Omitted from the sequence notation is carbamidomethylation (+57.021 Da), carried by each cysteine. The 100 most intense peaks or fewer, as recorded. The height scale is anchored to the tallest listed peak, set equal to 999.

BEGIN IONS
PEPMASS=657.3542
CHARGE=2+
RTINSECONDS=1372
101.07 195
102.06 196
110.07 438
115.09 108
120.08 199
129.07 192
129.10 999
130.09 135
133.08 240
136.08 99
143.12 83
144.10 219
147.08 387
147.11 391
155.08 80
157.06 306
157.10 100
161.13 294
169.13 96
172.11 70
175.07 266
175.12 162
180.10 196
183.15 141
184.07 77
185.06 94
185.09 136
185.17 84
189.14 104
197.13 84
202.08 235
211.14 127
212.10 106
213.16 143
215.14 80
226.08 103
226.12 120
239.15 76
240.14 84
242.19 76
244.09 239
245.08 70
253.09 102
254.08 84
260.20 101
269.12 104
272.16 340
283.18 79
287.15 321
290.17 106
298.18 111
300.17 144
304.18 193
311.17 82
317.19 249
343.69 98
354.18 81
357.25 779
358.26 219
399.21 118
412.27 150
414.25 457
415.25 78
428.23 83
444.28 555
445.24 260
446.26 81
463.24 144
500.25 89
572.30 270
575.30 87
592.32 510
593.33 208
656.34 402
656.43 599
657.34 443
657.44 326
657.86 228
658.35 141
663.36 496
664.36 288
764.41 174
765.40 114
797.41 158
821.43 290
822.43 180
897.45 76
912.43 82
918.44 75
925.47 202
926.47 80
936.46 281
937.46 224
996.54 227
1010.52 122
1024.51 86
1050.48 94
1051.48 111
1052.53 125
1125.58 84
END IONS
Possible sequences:
  FRPGNPQQVE[Methyl]K	90%
Modifications: methylation on E10 | Bonds covered: 6 of 10 | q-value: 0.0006
Ion assignments: 147.11 is y1, 290.17 is y2, 1010.52 is y9, 304.18 is b2, 572.30 is b5, 797.41 is b7, 399.21 is b7²⁺, 925.47 is b8, 463.24 is b8²⁺, 129.10 is y1-H2O, 130.09 is y1-NH3, 272.16 is y2-H2O, 287.15 is b2-NH3, 575.30 is b10-H2O²⁺, 101.07 is Imm-Q, 120.08 is Imm-F, 926.47 is b8+i

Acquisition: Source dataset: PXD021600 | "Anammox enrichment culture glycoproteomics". Species in the dataset: Candidatus Kuenenia stuttgartensis and Candidatus Brocadia sapporoensis. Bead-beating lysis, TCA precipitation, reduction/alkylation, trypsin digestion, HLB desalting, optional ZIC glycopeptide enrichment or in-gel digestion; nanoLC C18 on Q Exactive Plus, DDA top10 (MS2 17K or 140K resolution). Sample details: material: enrichment culture biomass. The sample was digested using trypsin. Fragmentation by HCD.